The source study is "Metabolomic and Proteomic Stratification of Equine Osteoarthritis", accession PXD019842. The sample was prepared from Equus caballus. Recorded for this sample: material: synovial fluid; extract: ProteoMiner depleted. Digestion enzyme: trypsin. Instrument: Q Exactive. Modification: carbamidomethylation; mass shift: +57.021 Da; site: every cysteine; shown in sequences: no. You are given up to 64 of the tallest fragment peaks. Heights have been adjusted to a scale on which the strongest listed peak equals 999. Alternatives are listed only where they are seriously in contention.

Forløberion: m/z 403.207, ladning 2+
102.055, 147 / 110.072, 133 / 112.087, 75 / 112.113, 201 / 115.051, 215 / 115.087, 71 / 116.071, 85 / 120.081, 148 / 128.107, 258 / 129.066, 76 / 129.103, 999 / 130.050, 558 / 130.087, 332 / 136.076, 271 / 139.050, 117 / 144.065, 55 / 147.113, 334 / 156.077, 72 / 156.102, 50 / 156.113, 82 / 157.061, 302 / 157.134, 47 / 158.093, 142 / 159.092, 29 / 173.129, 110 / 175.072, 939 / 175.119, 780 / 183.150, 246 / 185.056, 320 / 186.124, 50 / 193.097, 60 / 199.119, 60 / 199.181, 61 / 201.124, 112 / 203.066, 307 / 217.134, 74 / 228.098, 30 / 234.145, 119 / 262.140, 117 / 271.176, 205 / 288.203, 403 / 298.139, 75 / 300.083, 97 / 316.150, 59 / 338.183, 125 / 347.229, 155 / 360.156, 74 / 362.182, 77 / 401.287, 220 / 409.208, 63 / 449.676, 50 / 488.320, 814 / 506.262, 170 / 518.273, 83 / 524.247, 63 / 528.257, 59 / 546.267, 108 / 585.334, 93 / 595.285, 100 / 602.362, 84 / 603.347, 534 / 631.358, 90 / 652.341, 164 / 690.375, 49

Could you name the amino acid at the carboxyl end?
R (arginine).

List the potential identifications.
SDDSILR
Posterior probability: 99%

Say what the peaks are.
112.087 [imm R-NH3]; 158.093 [y1-NH3]; 175.072 [a2]; 175.119 [y1]; 185.056 [b2-H2O]; 203.066 [b2]; 271.176 [y2-NH3]; 288.203 [y2]; 298.139 [internal DSI-H2O]; 300.083 [b3-H2O]; 316.150 [internal DSI]; 401.287 [y3]; 488.320 [y4]; 585.334 [y5-H2O]; 603.347 [y5]

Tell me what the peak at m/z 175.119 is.
What appears at m/z 175.119 is y1, namely the last residue (R), charge 1+.

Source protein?
Small ribosomal subunit protein eS21 (RPS21, A0A3Q2LKV4), residues 205 to 211.

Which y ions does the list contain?
y1, y2, y3, y4 and y5.

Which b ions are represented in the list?
b2.